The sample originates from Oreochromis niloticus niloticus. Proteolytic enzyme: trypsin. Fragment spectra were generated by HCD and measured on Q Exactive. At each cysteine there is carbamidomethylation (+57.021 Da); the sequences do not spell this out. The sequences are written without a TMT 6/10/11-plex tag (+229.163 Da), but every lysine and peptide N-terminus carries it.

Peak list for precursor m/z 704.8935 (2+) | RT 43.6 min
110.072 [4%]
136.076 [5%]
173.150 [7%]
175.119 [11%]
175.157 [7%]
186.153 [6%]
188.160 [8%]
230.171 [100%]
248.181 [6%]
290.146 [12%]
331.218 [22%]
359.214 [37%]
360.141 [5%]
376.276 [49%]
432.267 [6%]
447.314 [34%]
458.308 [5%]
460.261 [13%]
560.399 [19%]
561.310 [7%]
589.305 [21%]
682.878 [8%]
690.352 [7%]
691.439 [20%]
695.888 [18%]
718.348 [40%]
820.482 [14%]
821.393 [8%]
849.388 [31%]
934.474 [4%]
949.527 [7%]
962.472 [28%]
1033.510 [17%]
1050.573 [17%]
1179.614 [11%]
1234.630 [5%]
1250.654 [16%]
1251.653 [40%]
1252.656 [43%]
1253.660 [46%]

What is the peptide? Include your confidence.
ETEEMLAK
Chance of being right: 99%
Lower-ranked matches: none found

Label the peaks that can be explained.
376.276 [y1] | 447.314 [y2] | 560.399 [y3] | 691.439 [y4] | 820.482 [y5] | 949.527 [y6] | 1050.573 [y7] | 359.214 [b1] | 460.261 [b2] | 589.305 [b3] | 718.348 [b4] | 849.388 [b5] | 962.472 [b6] | 1033.510 [b7] | 331.218 [a1] | 432.267 [a2] | 561.310 [a3] | 690.352 [a4] | 821.393 [a5] | 934.474 [a6] | 695.888 [parent-H2O^2+] | 360.141 [int. TEE] | 230.171 [tag ion]

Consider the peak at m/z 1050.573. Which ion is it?
The ion at m/z 1050.573 is y7, corresponding to the last 7 residues (TEEMLAK), charge 1+.

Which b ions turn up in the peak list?
b1, b2, b3, b4, b5, b6 and b7.

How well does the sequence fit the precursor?
Referenced to the computed m/z of 704.8915, the error is +2.8 ppm.

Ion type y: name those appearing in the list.
y1, y2, y3, y4, y5, y6 and y7.